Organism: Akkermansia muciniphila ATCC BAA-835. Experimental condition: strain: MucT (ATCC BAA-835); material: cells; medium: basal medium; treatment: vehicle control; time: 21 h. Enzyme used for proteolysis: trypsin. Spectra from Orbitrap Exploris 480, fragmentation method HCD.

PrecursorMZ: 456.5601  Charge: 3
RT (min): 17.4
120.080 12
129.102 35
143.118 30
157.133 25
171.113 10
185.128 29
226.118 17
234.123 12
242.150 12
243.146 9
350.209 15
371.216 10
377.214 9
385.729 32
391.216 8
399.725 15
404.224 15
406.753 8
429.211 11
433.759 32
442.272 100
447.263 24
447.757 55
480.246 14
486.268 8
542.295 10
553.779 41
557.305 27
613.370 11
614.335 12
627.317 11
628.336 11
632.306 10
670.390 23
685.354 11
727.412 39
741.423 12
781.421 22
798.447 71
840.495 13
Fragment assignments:
404.224  y4+
480.246  y8++
553.779  y9++
627.317  y10++
234.123  a2+
120.080  F immonium
Suggested sequence: NFFRQPC[+71.0371]GTAR (35%)
Observed mass: 1366.658 Da